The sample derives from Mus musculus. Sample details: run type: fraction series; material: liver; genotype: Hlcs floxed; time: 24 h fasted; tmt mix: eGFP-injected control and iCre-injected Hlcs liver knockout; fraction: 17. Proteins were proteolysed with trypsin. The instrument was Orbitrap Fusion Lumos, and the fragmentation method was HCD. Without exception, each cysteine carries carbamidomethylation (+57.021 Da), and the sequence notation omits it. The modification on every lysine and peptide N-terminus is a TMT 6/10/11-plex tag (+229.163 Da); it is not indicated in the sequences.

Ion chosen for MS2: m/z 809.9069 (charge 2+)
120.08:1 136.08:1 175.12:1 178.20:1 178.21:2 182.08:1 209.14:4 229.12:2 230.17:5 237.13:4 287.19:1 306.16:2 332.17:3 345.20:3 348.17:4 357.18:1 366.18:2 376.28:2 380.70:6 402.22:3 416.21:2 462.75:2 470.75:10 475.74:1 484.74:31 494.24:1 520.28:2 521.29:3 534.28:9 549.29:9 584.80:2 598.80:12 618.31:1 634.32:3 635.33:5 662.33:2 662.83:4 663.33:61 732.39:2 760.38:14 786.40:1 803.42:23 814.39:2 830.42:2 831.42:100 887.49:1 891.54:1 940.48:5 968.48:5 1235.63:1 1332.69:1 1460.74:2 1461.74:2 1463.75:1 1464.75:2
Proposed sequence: DGFNPAHVEAGLY
Confidence: firm, 99%
Modified residues: only the fixed ones; Precursor error: +0.1 ppm; Cleavages seen: 12 of 12; Order not fixed by the main ion series: none
Interpreted peaks:
- 182.08: y1
- 345.20: b1
- 402.22: b2
- 549.29: b3
- 663.33: b4
- 760.38: b5
- 831.42: b6
- 968.48: b7
- 484.74: b7^2+
- 534.28: b8^2+
- 598.80: b9^2+
- 634.32: b10^2+
- 662.83: b11^2+
- 814.39: b6-17
- 475.74: b7-18^2+
- 521.29: a3
- 635.33: a4
- 732.39: a5
- 803.42: a6
- 940.48: a7
- 209.14: int. HV-28
- 229.12: int. VE
- 237.13: int. HV
- 306.16: int. PAH
- 348.17: int. HVE-18
- 357.18: int. VEAG
- 366.18: int. HVE
- 120.08: immonium F
- 136.08: immonium Y
- 230.17: tag ion